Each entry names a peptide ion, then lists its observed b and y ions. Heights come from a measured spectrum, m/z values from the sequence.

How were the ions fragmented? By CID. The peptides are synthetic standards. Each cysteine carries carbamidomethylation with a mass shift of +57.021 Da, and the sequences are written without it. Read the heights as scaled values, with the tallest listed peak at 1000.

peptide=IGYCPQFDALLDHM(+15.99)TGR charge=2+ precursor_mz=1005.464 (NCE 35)
333.188; 45 = y3
334.176; 45 = b3
480.223; 136 = y4
494.207; 182 = b4
617.282; 864 = y5
719.318; 136 = b6
732.309; 682 = y6
758.864; 1000 = y13 2+
838.880; 682 = y14 2+
839.374; 136 = b14 2+
845.393; 545 = y7
866.387; 227 = b7
920.411; 409 = y15 2+
948.922; 136 = y16 2+
958.477; 364 = y8
981.413; 727 = b8
1029.515; 1000 = y9
1052.451; 136 = b9
1144.542; 500 = y10
1165.535; 318 = b10
1278.619; 182 = b11
1291.610; 364 = y11
1393.646; 500 = b12
1419.669; 91 = y12
1516.721; 1000 = y13
1530.705; 182 = b13
1677.740; 45 = b14

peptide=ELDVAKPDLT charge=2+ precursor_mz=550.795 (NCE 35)
233.150; 40 = y2
243.134; 90 = b2
287.166; 10 = y5 2+
322.684; 30 = y6 2+
348.177; 40 = y3
358.161; 90 = b3
372.219; 20 = y7 2+
377.211; 30 = b7 2+
429.732; 130 = y8 2+
445.229; 590 = y4
457.229; 170 = b4
486.274; 50 = y9 2+
491.266; 100 = b9 2+
528.266; 410 = b5
573.324; 530 = y5
644.361; 1000 = y6
656.361; 80 = b6
743.430; 170 = y7
753.414; 40 = b7
858.457; 350 = y8
868.441; 20 = b8
981.525; 190 = b9

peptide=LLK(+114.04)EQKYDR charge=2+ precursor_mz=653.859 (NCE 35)
227.175; 30 = b2
290.146; 60 = y2
355.185; 10 = y5 2+
453.209; 280 = y3
469.313; 350 = b3
509.290; 10 = b7 2+
540.775; 1000 = y7 2+
566.803; 20 = b8 2+
581.304; 220 = y4
597.317; 690 = y8 2+
598.356; 140 = b4
709.363; 240 = y5
726.414; 60 = b5
838.405; 570 = y6
854.509; 80 = b6
1017.573; 30 = b7
1080.543; 210 = y7
1132.600; 240 = b8

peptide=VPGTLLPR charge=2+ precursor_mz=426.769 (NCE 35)
197.128; 50 = b2
254.150; 10 = b3
272.172; 50 = y2
355.198; 30 = b4
377.235; 1000 = y7 2+
385.256; 70 = y3
468.282; 20 = b5
498.340; 80 = y4
581.366; 20 = b6
599.388; 30 = y5
656.409; 200 = y6
753.462; 40 = y7

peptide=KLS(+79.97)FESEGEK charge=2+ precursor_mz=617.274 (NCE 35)
242.186; 540 = b2
275.129; 10 = y5 2+
276.155; 80 = y2
333.177; 460 = y3
386.667; 10 = b6 2+
409.185; 40 = b3
413.185; 60 = y7 2+
462.219; 80 = y4
496.684; 20 = y8 2+
544.221; 40 = b9 2+
549.251; 440 = y5
553.226; 120 = y9 2+
556.253; 40 = b4
678.294; 260 = y6
685.296; 120 = b5
772.328; 30 = b6
825.362; 1000 = y7
901.370; 140 = b7
958.392; 30 = b8
992.361; 410 = y8
1087.434; 200 = b9
1105.445; 150 = y9